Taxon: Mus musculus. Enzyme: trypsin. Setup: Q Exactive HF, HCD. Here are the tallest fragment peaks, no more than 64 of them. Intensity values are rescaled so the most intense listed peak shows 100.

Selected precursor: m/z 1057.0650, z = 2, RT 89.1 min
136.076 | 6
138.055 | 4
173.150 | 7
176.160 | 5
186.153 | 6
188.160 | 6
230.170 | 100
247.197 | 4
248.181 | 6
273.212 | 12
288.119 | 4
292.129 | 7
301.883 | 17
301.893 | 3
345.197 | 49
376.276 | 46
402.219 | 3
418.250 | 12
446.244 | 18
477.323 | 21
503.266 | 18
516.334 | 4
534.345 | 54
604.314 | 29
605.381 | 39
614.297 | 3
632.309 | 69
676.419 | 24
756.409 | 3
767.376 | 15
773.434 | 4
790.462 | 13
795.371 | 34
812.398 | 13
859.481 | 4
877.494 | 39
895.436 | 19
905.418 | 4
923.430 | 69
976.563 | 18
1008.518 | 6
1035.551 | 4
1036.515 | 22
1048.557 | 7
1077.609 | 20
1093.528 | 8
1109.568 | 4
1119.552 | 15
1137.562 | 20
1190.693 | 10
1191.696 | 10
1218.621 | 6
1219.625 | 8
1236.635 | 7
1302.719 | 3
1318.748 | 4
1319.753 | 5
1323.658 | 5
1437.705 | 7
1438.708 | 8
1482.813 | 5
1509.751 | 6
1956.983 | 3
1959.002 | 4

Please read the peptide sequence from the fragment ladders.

Precursor m/z = 1057.0650, charge = 2+, neutral mass = 2112.115 Da.

Here is the y series, read from the C-terminus and starting from water plus a proton (19.018):
y1 376.276: +357.258 = K(+229.16)
y2 477.323: +101.047 = T
y3 534.345: +57.022 = G
y4 605.381: +71.036 = A
y5 676.419: +71.038 = A
y6 790.462: +114.043 = N
y7 877.494: +87.032 = S
y8 976.563: +99.069 = V
y9 1077.609: +101.046 = T
y10 1190.693: +113.084 = L/I
y11 1318.748: +128.055 = Q
Subtracting the last y ion from MH+: 794.37 = residues left unassigned

For the b series, read from the N-terminus and start from a proton (1.007):
b1 345.197: +344.190 = D with the terminal +229.16
b2 446.244: +101.047 = T
b3 503.266: +57.022 = G
b4 632.309: +129.043 = E
b5 795.371: +163.062 = Y
b6 923.430: +128.059 = Q
b7 1036.515: +113.085 = L/I
b8 1137.562: +101.047 = T
b9 1236.635: +99.073 = V
b10 1323.658: +87.023 = S
b11 1437.705: +114.047 = N

The peptide assignment is [TMT6plex]-DTGEYQLTVSNAAGTK[TMT6plex], for which the calculated mass is 2112.110 Da. The mass differences alone cannot distinguish L from I.

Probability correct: 0.99
Peaks accounted for:
| m/z | ion |
|---|---|
| 230.170 | whole tag |
| 923.430 | b6 |
| 632.309 | b4 |
| 534.345 | y3 |
| 345.197 | b1 |
| 376.276 | y1 |
| 877.494 | y7 |
| 605.381 | y4 |
| 795.371 | b5 |
| 604.314 | a4 |
| 676.419 | y5 |
| 1036.515 | b7 |
| 477.323 | y2 |
| 1077.609 | y9 |
| 1137.562 | b8 |
| 895.436 | a6 |
| 446.244 | b2 |
| 976.563 | y8 |
| 503.266 | b3 |
| 767.376 | a5 |
| 1119.552 | b8-H2O |
| 790.462 | y6 |
| 418.250 | a2 |
| 1191.696 | y10 isotope |
| 1190.693 | y10 |
| 1219.625 | b9-H2O isotope |
| 1438.708 | b11 isotope |
| 1048.557 | precursor-NH3++ |
| 292.129 | YQ internal |
| 1437.705 | b11 |
| 1236.635 | b9 |
| 136.076 | imm(Y) |
| 1218.621 | b9-H2O |
| 1008.518 | a7 |
| 1319.753 | y11 isotope |
| 1323.658 | b10 |
| 288.119 | TGE internal |
| 773.434 | y6-NH3 |
| 1318.748 | y11 |
| 905.418 | b6-H2O |
| 516.334 | y3-H2O |
| 1109.568 | a8 |
| 859.481 | y7-H2O |
| 614.297 | b4-H2O |